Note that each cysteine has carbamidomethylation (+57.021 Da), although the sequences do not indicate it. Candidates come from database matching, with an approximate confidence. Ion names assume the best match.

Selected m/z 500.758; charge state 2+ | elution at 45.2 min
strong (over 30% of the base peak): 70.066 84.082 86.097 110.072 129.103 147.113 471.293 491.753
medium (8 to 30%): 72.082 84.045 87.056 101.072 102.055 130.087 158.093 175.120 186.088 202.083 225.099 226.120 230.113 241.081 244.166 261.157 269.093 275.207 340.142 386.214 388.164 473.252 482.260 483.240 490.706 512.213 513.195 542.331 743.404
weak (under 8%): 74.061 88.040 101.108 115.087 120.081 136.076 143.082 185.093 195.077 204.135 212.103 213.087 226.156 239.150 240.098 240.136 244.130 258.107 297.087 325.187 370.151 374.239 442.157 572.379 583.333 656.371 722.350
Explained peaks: 129.10 = y1-H2O+, 84.08 = Imm-K-NH3, 491.75 = prec-H2O++, 147.11 = y1+, 86.10 = Imm-L/I, 471.29 = y4+, 70.07 = Imm-P, 261.16 = y2+, 84.05 = Imm-E-H2O, 130.09 = y1-NH3+, 743.40 = y7+, 512.21 = b5-H2O+, 101.07 = a1+, 542.33 = y5+, 513.20 = b5-NH3+, 241.08 = b2-NH3+, 102.06 = Imm-E, 230.11 = a2+, 87.06 = Imm-N, 244.13 = y2-NH3+, 722.35 = b7-H2O+, 442.16 = b4-NH3+, 325.19 = int. PIN, 240.10 = b2-H2O+, 258.11 = b2+, 374.24 = y3+, 656.37 = y6+, 101.11 = Imm-K
Assignment: QESNAPINK, very high, 99%
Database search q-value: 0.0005; Species: Saccharomyces cerevisiae; Order not fixed by the main ion series: Q1-E2

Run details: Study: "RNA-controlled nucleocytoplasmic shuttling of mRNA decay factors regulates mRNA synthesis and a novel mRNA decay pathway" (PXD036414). This sample is of Saccharomyces cerevisiae origin. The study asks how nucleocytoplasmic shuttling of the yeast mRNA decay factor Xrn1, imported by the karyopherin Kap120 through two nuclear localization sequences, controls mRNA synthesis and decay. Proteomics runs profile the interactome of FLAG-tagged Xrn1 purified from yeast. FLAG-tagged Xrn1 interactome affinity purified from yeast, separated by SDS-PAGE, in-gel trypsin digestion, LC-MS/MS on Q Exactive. Digestion of the proteins employed trypsin. The fragmentation method was HCD, and the measurements were made on Q Exactive.